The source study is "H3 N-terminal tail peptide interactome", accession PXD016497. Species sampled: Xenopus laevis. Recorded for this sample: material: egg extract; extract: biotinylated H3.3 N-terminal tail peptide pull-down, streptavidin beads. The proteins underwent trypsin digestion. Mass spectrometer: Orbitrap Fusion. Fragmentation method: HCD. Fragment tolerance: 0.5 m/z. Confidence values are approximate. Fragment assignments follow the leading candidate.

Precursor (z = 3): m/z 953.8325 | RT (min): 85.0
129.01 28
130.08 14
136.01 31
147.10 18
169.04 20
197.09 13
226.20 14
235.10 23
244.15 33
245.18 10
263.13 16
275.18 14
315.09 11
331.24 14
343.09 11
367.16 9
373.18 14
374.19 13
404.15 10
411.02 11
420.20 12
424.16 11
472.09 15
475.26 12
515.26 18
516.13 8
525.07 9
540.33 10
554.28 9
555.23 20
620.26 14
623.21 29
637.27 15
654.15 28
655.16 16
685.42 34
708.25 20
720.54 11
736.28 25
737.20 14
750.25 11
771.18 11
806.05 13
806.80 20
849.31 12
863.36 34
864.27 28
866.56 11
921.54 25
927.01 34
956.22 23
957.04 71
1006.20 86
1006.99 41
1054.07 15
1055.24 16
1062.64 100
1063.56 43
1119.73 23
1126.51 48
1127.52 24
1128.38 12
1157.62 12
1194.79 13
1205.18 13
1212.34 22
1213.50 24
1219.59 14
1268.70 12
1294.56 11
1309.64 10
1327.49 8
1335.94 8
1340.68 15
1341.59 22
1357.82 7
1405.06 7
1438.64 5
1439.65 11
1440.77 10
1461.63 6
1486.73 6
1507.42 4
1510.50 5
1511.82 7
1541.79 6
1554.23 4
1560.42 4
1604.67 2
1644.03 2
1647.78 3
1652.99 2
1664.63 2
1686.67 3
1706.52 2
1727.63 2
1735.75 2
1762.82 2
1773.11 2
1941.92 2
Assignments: 136.01 -> imm. Y | 147.10 -> y1 | 169.04 -> b2-H2O | 244.15 -> b3 | 275.18 -> y2 | 343.09 -> b4 | 374.19 -> y3 | 472.09 -> b5 | 475.26 -> y4 | 623.21 -> b6 | 685.42 -> y6 | 708.25 -> a7 | 720.54 -> y13++ | 736.28 -> b7 | 737.20 -> b7 13C | 771.18 -> y14++ | 806.80 -> y15++ | 849.31 -> b8 | 1006.20 -> y19++ | 1062.64 -> y20++ | 1194.79 -> y22++ | 1340.68 -> y12 | 1439.65 -> y13 | 1440.77 -> y13 13C | 1647.78 -> b16
Best candidate: VSGVEC(triox)LIVANDATVKGGSYYPITVKK (probable, 90%)
Theoretical neutral mass: 2858.4736 Da; Order not fixed by the main ion series: V1-G3, V9-D12, G17-Y21, P22-I23